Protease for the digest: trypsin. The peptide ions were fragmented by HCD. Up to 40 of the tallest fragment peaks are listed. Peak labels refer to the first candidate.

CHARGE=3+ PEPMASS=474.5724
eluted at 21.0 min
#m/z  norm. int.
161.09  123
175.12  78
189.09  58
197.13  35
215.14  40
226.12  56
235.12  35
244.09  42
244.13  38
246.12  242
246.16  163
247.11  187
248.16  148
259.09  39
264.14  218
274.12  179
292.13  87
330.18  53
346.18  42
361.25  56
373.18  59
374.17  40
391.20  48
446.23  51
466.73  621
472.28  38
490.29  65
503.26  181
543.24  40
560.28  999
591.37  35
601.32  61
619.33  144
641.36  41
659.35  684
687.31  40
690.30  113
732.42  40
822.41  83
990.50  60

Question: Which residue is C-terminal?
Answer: Lysine (K)

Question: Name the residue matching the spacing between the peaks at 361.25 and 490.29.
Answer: Peak-to-peak difference 129.04; matches glutamate (E), residue mass 129.04.

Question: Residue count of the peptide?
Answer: The peptide has 12 residues.

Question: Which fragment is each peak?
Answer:
  248.16 y2 +TK
  361.25 y3 +L
  490.29 y4 +E
  619.33 y5 +E
  732.42 y6 +I
  990.50 y8 +EE
  189.09 b2 +ST
  690.30 b6
  472.28 y4-H2O
  601.32 y5-H2O
  543.24 b5-H2O
  161.09 a2

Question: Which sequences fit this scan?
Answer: STDKEEIEELTK 99%

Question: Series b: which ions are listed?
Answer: b2 and b6.

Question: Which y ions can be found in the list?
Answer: y2, y3, y4, y5, y6 and y8.

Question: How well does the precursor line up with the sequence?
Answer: m/z (calc) = 474.5717; error = +1.4 ppm.

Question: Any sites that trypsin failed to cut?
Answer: The count is 1, after K4.